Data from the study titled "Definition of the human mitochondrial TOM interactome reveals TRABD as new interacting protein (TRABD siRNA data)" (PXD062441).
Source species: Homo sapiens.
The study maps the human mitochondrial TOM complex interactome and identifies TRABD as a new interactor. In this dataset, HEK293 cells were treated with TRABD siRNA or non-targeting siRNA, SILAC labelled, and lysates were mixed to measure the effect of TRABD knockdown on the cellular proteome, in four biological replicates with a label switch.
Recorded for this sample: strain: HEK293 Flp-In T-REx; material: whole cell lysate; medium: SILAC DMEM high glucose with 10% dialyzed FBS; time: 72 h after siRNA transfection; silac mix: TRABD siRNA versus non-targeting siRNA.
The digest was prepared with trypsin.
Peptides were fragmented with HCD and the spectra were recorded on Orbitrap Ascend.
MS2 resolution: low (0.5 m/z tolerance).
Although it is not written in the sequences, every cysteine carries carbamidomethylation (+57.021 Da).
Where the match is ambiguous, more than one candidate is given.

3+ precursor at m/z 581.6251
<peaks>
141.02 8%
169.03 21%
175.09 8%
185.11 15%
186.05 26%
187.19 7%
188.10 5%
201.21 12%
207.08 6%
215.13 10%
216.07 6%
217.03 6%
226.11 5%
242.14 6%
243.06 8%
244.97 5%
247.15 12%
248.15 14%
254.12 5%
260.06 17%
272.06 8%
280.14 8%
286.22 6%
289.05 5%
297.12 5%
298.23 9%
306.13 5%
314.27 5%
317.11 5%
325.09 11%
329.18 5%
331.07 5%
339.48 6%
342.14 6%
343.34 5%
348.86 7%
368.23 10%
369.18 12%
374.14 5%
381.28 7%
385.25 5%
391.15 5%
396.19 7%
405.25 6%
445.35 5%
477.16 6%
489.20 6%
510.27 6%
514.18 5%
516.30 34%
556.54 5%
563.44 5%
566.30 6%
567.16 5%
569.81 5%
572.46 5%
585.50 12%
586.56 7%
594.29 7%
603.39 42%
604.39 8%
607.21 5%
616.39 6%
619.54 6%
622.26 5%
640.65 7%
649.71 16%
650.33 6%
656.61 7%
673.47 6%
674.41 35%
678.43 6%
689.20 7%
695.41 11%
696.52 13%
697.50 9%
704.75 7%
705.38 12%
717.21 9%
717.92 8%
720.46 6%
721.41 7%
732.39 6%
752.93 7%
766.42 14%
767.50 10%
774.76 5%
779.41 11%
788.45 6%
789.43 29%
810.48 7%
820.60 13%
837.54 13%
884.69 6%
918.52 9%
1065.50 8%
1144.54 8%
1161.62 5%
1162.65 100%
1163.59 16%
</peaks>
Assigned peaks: [(185.11, "y1"), (298.23, "y2"), (369.18, "y3"), (516.30, "y4"), (603.39, "y5"), (674.41, "y6"), (789.43, "y7"), (918.52, "y8"), (1065.50, "y9"), (1162.65, "y10"), (649.71, "y11++"), (779.41, "y13++"), (186.05, "b2"), (317.11, "b3"), (678.43, "b6"), (280.14, "y2-H2O"), (1144.54, "y10-H2O"), (169.03, "b2-NH3"), (604.39, "y5 isotope"), (1163.59, "y10 isotope")]
Candidate peptides:
1. GQMQK[Label:13C(6)15N(2)]PFEDASFALR[Label:13C(6)15N(4)] (prob. 99%)
Molecular formula: C64[13C]12H117N15[15N]6O23S; Precursor mass error: -2.4 ppm; Matched intensity: 42%; Source protein: Peptidyl-prolyl cis-trans isomerase NIMA-interacting 1 (PIN1, Q13526); Residues: 128-142; Taxon: Homo sapiens; Measured neutral mass: 1741.853 Da; Residues whose order the peaks leave open: G1-Q2